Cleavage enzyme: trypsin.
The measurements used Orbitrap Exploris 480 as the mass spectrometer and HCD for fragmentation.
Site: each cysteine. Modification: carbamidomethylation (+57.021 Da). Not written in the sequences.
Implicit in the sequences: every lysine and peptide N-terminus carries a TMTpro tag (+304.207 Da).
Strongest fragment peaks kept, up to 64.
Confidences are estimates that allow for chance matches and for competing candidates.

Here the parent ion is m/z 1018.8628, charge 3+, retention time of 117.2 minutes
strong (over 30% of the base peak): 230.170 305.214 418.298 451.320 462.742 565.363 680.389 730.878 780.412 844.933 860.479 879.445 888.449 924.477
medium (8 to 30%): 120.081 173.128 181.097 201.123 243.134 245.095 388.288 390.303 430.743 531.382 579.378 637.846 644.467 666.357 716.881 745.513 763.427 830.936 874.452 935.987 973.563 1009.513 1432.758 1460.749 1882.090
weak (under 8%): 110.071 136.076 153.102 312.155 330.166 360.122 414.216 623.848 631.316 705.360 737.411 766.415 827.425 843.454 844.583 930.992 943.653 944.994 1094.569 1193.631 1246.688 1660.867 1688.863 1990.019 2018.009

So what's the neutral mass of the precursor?
The expression (m/z − 1.00728) × 3 evaluates to 3053.567 Da.

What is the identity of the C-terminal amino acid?
Residue: lysine (K).

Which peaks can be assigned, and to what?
{"120.081": "immonium F", "136.076": "immonium Y", "173.128": "SI-CO internal", "201.123": "SI internal", "243.134": "IE internal", "245.095": "PM[Oxidation] internal", "305.214": "intact tag", "312.155": "ESI-H2O internal", "330.166": "ESI internal", "360.122": "PM[Oxidation]D internal", "390.303": "a1", "414.216": "y4²⁺", "418.298": "b1", "430.743": "y5-CH4SO²⁺", "451.320": "y1", "462.742": "y5²⁺", "565.363": "y2", "637.846": "b8²⁺", "666.357": "b9²⁺", "680.389": "y3", "730.878": "b10²⁺", "763.427": "y4-CH4SO", "780.412": "b11²⁺", "827.425": "y4", "844.933": "b12²⁺", "860.479": "y5-CH4SO", "879.445": "b13-H2O²⁺", "888.449": "b13²⁺", "924.477": "y5", "935.987": "b14-H2O²⁺", "944.994": "b14²⁺", "973.563": "y6-CH4SO", "1009.513": "b15²⁺", "1432.758": "a10", "1460.749": "b10", "1660.867": "a12", "1688.863": "b12", "1990.019": "a15", "2018.009": "b15"}

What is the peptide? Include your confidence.
IREYFGGFGEVESIELPM[Oxidation]DNK
Estimated confidence: firm
Further peaks fit a co-eluting peptide: IIITVVEEQEQK/2 at m/z 1019.11, with b2 531.382, y2 579.378, b3 644.467, b4 745.513, b5 844.583, b6 943.653, y6 1094.569, y7 1193.631